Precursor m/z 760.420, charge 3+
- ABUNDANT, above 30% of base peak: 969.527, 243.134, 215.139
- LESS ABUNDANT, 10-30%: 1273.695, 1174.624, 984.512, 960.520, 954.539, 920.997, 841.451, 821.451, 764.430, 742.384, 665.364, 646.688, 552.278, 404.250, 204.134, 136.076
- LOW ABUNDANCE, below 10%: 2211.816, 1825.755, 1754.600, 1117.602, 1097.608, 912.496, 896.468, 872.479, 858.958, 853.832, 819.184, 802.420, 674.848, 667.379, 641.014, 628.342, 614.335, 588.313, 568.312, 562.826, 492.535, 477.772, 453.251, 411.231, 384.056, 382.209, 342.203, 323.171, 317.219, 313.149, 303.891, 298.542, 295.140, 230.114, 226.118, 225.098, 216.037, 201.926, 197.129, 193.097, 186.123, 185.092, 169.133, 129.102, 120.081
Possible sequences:
- LEVPPGASAALVGYLVNSHSLGK | 99%
Modified residues: none | Chemical formula: C103H167N27O31 | Monoisotopic mass: 2278.2321 Da | Intensity explained: 70% | Bonds covered: 14 of 22 | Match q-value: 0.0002 | Protein: Phosphatidylethanolamine-binding protein (THSYN_22690, A0A2K8UDB2) | Protein positions: 152-174 | Taxon: Candidatus Thiodictyon
Peaks accounted for: 204.134: y2, 317.219: y3, 404.250: y4, 628.342: y6, 742.384: y7, 841.451: y8, 954.539: y9, 477.772: y9++, 1117.602: y10, 1174.624: y11, 1273.695: y12, 872.479: y18++, 920.997: y19++, 969.527: y20++, 646.688: y20+++, 243.134: b2, 342.203: b3, 129.102: y1-H2O, 186.123: y2-H2O, 960.520: y20-H2O++, 215.139: a2, 169.133: int VP-CO, 197.129: int VP, 225.098: int SH, 226.118: int PGA, 230.114: int ASA, 313.149: int PGAS, 323.171: int PPGA, 136.076: immonium Y

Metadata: The biological source of the sample is Candidatus Thiodictyon syntrophicum str. Cad16. Cell pellets lysed in sodium deoxycholate, sonicated, digested with iST kit; nanoLC C18 column, Q Exactive DDA, label-free quantification with MaxQuant. Experimental condition: strain: Cad16T; genome: GCA_002813775.1; material: cells from in situ dialysis bag culture; medium: autotrophic Pfennig's medium II; setting: Lake Cadagno chemocline, in situ. Cleavage enzyme: trypsin. For these measurements the instrument was Q Exactive and fragmentation was done by HCD.